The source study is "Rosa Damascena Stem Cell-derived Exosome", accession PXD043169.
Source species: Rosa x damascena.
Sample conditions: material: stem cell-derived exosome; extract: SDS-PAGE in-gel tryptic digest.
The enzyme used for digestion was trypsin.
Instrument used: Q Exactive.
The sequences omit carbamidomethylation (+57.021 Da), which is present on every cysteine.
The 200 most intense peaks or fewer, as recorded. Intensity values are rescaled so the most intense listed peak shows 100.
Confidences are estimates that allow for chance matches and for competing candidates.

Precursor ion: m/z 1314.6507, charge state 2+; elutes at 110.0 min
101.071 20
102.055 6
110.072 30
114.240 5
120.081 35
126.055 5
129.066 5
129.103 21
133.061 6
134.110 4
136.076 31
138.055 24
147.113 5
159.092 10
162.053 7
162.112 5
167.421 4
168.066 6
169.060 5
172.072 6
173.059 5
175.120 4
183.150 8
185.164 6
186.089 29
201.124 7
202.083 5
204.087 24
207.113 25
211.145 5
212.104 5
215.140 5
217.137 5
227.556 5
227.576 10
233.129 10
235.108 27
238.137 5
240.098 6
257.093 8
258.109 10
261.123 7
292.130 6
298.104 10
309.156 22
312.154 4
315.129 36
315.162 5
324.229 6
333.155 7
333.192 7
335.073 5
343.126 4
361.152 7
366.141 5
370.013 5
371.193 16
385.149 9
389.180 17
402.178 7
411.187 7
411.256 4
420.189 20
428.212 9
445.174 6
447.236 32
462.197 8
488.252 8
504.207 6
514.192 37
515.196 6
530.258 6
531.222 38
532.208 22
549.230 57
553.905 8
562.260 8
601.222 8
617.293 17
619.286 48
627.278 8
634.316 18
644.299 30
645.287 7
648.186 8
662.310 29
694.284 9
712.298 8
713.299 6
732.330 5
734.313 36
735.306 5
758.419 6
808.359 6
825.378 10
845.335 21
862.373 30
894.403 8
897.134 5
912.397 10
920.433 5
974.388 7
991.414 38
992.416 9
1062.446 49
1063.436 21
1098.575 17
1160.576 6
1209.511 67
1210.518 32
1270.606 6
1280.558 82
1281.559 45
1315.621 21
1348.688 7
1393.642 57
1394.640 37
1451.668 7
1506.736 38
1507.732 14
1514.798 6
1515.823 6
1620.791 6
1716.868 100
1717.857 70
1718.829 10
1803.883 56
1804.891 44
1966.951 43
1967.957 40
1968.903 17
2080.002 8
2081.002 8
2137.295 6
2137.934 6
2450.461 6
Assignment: SFGQEIYSPLLLAFAEQDGDNWK
Probability: 90%
Elemental formula: C121H174N28O38
Monoisotopic mass: 2627.2544 Da
Cleavages seen: 20 of 22
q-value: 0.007
Measured neutral mass: 2627.287 Da
What each peak is:
y15: 1716.868
y11: 1280.558
y15 isotope: 1717.857
y10: 1209.511
y12: 1393.642
b5: 549.230
y16: 1803.883
y9: 1062.446
y5: 619.286
y11 isotope: 1281.559
y16 isotope: 1804.891
y17: 1966.951
y17 isotope: 1967.957
y8: 991.414
b5-H2O: 531.222
y13: 1506.736
y12 isotope: 1394.640
y6: 734.313
internal GQE: 315.129
imm(F): 120.081
y3: 447.236
y10 isotope: 1210.518
imm(Y): 136.076
y7: 862.373
b6-H2O: 644.299
internal GQ: 186.089
b6: 662.310
b2: 235.108
a2: 207.113
b5-NH3: 532.208
y7-NH3: 845.335
y1-H2O: 129.103
b4: 420.189
imm(Q): 101.071
a6: 634.316
internal QEI: 371.193
y13 isotope: 1507.732
b8: 912.397
imm(W): 159.092
b7: 825.378
internal QE: 258.109
internal GQEI: 428.212
y8 isotope: 992.416
internal FGQE: 462.197
y4: 562.260
b8-H2O: 894.403
internal PL-CO: 183.150
y8-NH3: 974.388
b4-H2O: 402.178
b6-NH3: 645.287
internal FGQ: 333.155
y2: 333.192
y20-NH3++: 1160.576
b3: 292.130
b7-NH3: 808.359
imm(E): 102.055
internal QE-H2O: 240.098
internal PLL: 324.229
y1: 147.113
internal PL: 211.145